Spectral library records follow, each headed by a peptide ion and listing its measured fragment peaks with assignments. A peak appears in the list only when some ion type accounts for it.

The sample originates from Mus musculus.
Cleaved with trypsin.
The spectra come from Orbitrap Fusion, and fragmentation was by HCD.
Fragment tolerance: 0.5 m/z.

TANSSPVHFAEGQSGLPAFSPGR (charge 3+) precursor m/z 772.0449
145.09 Th, 9 a2
173.10 Th, 10 b2
287.17 Th, 4 b3
312.12 Th, 5 y3-NH3
329.19 Th, 7 y3
366.11 Th, 28 y7 2+
374.18 Th, 3 b4
416.18 Th, 10 y4
443.23 Th, 4 b5-H2O
563.26 Th, 16 y5
564.31 Th, 4 y5 13C
634.24 Th, 11 y6
726.94 Th, 7 b15-H2O 2+
731.36 Th, 100 y7
732.34 Th, 31 y7 13C
844.44 Th, 3 y8
867.40 Th, 3 b18-H2O 2+
901.47 Th, 8 y9
927.46 Th, 5 y18 2+
941.48 Th, 5 b9
988.55 Th, 9 y10
989.52 Th, 4 y10 13C
1014.59 Th, 4 y20 2+
1071.63 Th, 7 y21 2+
1198.47 Th, 4 b12
1470.50 Th, 6 b15
1471.65 Th, 4 b15 13C
1583.69 Th, 9 b16
1584.76 Th, 6 b16 13C
Probability: 0.99

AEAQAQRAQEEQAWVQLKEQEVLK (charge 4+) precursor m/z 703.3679
129.12 Th, 20 y1-H2O
147.03 Th, 19 y1
159.08 Th, 21 W immonium
173.04 Th, 63 a2
201.07 Th, 86 b2
260.12 Th, 15 y2
272.08 Th, 18 b3
359.37 Th, 5 y3
382.20 Th, 6 b4-H2O
400.23 Th, 7 b4
471.16 Th, 7 b5
488.20 Th, 5 y4
736.10 Th, 15 y12 2+
780.87 Th, 18 y19 3+
804.67 Th, 100 y20 3+
847.16 Th, 35 y21 3+
870.82 Th, 92 y22 3+
873.45 Th, 16 y7
913.72 Th, 9 y23 3+
986.39 Th, 14 y8
1028.73 Th, 8 y17 2+
1114.61 Th, 14 y9
1115.58 Th, 8 y9 13C
1212.57 Th, 6 b11
1213.67 Th, 12 y10
Probability: 0.99

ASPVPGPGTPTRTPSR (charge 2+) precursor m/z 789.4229
175.07 Th, 38 y1
228.17 Th, 5 a3
238.10 Th, 23 b3-H2O
256.05 Th, 25 b3
327.17 Th, 21 a4
355.17 Th, 23 b4
359.24 Th, 12 y3
460.19 Th, 8 y4
535.57 Th, 10 y10 2+
612.48 Th, 100 y12 2+
710.51 Th, 51 y14 2+
780.31 Th, 44 precursor-H2O 2+
915.58 Th, 7 y8
1206.57 Th, 37 y12-NH3
1207.60 Th, 33 y12-NH3 13C
1223.66 Th, 31 y12
1224.69 Th, 24 y12 13C
1403.67 Th, 12 b15
1404.73 Th, 7 b15 13C
Probability: 0.99

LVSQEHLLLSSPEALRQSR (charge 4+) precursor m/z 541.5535
185.12 Th, 78 a2
213.23 Th, 18 b2
536.46 Th, 34 y14 3+
546.22 Th, 18 y4
565.94 Th, 38 y10 2+
579.42 Th, 20 y15 3+
622.43 Th, 51 y11 2+
650.93 Th, 100 y17 3+
678.92 Th, 64 y12 2+
684.11 Th, 38 y18 3+
708.39 Th, 8 b13-H2O 2+
735.51 Th, 33 y13 2+
804.05 Th, 27 y14 2+
868.66 Th, 21 y15 2+
920.44 Th, 3 b8
956.33 Th, 2 y8
Probability: 0.99

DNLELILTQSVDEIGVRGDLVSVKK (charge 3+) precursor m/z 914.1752
129.08 Th, 11 y1-H2O
229.98 Th, 31 b2
275.14 Th, 8 y2
315.11 Th, 5 a3
326.04 Th, 4 b3-NH3
343.16 Th, 19 b3
356.18 Th, 6 y3-H2O
455.12 Th, 8 b4-NH3
461.23 Th, 5 y4
472.22 Th, 22 b4
473.10 Th, 5 b4 13C
557.26 Th, 4 a5
568.20 Th, 10 b5-NH3
569.18 Th, 5 b5-NH3 13C
585.23 Th, 26 b5
586.22 Th, 6 b5 13C
673.41 Th, 5 y6
681.27 Th, 8 b6-NH3
682.37 Th, 4 b6-NH3 13C
698.26 Th, 13 b6
699.32 Th, 4 b6 13C
700.46 Th, 6 y13 2+
794.39 Th, 4 b7-NH3
811.40 Th, 5 b7
851.24 Th, 23 y16 2+
894.53 Th, 4 b8-H2O
906.20 Th, 9 y17-H2O 2+
965.62 Th, 62 y18 2+
1022.22 Th, 100 y19 2+
1069.68 Th, 8 y20-H2O 2+
1078.77 Th, 55 y20 2+
1135.27 Th, 36 y21 2+
1199.85 Th, 28 y22 2+
1256.45 Th, 7 y23 2+
Probability: 0.99